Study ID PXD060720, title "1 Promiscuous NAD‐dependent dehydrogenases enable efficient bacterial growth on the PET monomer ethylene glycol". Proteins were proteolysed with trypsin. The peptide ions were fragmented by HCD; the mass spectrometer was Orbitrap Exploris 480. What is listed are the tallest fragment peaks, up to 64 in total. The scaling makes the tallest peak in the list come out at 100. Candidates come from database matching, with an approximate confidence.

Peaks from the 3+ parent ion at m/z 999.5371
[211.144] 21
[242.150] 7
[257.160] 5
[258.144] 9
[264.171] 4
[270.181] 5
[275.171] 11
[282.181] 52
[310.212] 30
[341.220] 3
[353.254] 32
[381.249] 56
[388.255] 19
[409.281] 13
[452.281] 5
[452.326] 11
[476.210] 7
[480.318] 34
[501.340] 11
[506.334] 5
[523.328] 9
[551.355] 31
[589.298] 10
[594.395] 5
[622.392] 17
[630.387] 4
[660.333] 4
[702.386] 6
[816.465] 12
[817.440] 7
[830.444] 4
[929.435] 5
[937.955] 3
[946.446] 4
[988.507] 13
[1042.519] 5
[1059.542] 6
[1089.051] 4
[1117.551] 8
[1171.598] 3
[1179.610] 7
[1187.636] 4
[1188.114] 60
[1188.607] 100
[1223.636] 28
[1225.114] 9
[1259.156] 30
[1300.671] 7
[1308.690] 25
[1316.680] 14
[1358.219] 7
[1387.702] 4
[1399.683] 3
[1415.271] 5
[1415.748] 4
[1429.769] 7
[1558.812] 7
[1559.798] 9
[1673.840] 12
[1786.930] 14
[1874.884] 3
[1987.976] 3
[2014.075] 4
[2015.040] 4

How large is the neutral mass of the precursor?
Subtract 1.00728 from the m/z and multiply the result by 3: 2995.589 Da.

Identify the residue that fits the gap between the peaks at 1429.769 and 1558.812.
The separation is 129.043, consistent with glutamate (E) at residue mass 129.043.

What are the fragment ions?
- y2, 275.171
- y3, 388.255
- y4, 501.340
- y5, 630.387
- y6, 816.465
- y8, 988.507
- y9, 1117.551
- y10, 1188.607
- y11, 1316.680
- y12, 1429.769
- y13, 1558.812
- y14, 1673.840
- y15, 1786.930
- y17, 2014.075
- y18²⁺, 1089.051
- y20²⁺, 1188.114
- y21²⁺, 1223.636
- y22²⁺, 1259.156
- y23²⁺, 1308.690
- y24²⁺, 1358.219
- b3, 282.181
- b4, 381.249
- b5, 480.318
- b6, 551.355
- b7, 622.392
- y2-H2O, 257.160
- y2-NH3, 258.144
- y20-NH3²⁺, 1179.610
- b3-H2O, 264.171
- a4, 353.254
- a5, 452.326
- a7, 594.395
- PL internal, 211.144
- LQ internal, 242.150
- VVA internal, 270.181
- PLV internal, 310.212
- NII internal, 341.220
- PLVV internal, 409.281
- PTYNI internal, 589.298
- PTYNII internal, 702.386

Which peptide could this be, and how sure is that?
{"APLVVAAPTYNIIDELKAEGDWEILQK": "99%"}

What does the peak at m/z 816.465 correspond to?
The peak at m/z 816.465 is the ion y6, which here means the last 6 residues (WEILQK), charge 1+.

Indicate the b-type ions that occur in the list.
b3, b4, b5, b6 and b7.

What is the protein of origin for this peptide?
Aconitase (Pden_4567, A1BAT6), residues 785 to 811.

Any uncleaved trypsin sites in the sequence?
1, namely after K17.